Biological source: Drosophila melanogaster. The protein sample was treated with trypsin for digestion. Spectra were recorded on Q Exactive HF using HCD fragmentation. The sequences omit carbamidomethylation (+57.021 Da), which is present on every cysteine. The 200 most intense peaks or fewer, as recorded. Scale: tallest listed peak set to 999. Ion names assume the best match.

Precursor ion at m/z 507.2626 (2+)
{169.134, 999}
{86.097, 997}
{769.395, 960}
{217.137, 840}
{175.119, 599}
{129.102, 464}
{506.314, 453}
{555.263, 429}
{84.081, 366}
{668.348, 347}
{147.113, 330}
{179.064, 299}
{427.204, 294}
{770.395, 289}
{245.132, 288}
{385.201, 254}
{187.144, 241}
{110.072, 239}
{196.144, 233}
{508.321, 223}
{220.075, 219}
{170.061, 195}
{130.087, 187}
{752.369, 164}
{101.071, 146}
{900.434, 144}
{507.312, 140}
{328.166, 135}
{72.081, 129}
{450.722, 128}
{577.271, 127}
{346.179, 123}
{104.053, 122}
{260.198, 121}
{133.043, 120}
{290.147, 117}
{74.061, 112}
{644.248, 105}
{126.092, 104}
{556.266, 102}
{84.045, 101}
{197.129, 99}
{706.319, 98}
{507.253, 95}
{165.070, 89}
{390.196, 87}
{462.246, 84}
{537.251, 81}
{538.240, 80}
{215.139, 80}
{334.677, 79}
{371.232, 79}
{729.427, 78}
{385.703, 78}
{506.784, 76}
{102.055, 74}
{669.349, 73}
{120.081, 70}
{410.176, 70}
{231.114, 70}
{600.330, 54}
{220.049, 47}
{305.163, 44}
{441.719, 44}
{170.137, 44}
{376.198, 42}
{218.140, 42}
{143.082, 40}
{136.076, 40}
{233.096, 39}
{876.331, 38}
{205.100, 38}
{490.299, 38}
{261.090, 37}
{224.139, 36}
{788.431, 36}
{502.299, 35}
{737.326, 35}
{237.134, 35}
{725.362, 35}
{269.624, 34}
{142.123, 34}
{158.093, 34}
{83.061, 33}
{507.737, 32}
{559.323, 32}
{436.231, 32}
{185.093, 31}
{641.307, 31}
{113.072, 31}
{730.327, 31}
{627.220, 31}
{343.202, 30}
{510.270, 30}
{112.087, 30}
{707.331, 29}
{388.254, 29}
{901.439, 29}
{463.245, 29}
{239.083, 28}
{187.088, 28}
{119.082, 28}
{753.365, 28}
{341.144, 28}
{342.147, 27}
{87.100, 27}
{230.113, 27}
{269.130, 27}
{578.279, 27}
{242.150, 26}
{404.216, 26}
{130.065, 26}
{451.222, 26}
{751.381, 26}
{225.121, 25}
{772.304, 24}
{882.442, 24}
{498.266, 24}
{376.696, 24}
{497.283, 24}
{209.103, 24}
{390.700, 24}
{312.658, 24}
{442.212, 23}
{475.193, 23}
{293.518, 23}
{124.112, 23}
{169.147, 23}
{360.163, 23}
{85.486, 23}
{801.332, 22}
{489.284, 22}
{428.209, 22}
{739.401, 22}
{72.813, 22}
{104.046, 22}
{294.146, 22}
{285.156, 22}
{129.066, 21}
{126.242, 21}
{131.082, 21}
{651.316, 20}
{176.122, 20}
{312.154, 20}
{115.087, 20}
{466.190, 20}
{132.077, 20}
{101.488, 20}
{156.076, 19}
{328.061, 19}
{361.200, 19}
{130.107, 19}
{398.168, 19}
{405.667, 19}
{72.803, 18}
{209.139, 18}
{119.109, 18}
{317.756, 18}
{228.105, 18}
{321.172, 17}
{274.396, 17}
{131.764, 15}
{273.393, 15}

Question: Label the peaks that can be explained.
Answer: y1 175.119, y2 290.147, y3 427.204, y4 555.263, y5 668.348, y5^2 334.677, y6 769.395, y6^2 385.201, y7 900.434, y7^2 450.722, b2 245.132, b3 346.179, y1-NH3 158.093, y3-NH3 410.176, y4-H2O 537.251, y4-NH3 538.240, y4-H2O^2 269.130, y4-NH3^2 269.624, y5-NH3 651.316, y6-H2O 751.381, y6-NH3 752.369, y6-H2O^2 376.198, y7-H2O^2 441.719, y7-NH3^2 442.212, b3-H2O 328.166, a2 217.137, internal TL-CO 187.144, internal TL-H2O 197.129, internal MT-CO 205.100, internal TL 215.139, internal MT 233.096, internal LQ 242.150, immonium T 74.061, immonium Q-NH3 84.045, immonium L/I 86.097, immonium Q 101.071, immonium M 104.053, immonium H 110.072, immonium R-NH3 112.087, immonium L/I+i 87.100, y1+i 176.122, a2+i 218.140, y6-H2O^2+i 376.696, y6^2+i 385.703, y3+i 428.209, y7^2+i 451.222, y4+i 556.266, y5+i 669.349, y6+i 770.395, y7+i 901.439

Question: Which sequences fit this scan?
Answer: {"LMTLQHDR": 0.99}

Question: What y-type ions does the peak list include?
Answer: y1, y2, y3, y4, y5, y6 and y7.

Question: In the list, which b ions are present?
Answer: b2 and b3.